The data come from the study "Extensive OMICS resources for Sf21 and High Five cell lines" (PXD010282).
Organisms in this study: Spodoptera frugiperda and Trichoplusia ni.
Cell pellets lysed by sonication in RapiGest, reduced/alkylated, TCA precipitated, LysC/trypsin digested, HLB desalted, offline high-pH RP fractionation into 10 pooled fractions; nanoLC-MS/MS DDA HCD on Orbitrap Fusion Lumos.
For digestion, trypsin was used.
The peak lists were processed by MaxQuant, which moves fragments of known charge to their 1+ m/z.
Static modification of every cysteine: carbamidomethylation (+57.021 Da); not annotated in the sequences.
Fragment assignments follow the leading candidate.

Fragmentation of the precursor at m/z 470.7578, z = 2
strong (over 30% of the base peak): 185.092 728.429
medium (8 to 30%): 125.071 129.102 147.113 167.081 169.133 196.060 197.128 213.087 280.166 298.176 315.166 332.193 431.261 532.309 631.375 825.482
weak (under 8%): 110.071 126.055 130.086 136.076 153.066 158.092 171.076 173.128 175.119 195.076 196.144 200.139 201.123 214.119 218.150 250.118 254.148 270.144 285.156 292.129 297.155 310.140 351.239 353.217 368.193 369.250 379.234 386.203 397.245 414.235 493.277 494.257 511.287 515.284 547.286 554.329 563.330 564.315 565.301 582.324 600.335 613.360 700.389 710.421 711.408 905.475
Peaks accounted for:
y1 +K 147.113
y2 +A 218.150
y3 +N 332.193
y4 +V 431.261
y5 +T 532.309
y6 +V 631.375
y7 +P 728.429
y8 +P 825.482
b2 +DP 213.087
b3 +P 310.140
y1-H2O 129.102
y1-NH3 130.086
y2-H2O 200.139
y2-NH3 201.123
y3-NH3 315.166
y4-NH3 414.235
y5-NH3 515.284
y6-H2O 613.360
y7-H2O 710.421
y7-NH3 711.408
b2-H2O 195.076
b3-H2O 292.129
a2 185.092
PV-CO internal 169.133
PV internal 197.128
VN internal 214.119
PVT-H2O internal 280.166
VNA internal 285.156
PVT internal 298.176
TVNA internal 386.203
PVTV internal 397.245
PVTVN internal 511.287
PVTVNA internal 582.324
Possible sequences:
- DPPVTVNAK (prob. 0.99)
PTMs: none
Molecular formula: C41H69N11O14
Mass error: -1.6 ppm
Matched intensity: 79%
Backbone bonds with an ion: 8 of 8
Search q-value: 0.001
Precursor neutral mass: 939.501 Da
Residues whose order the peaks leave open: none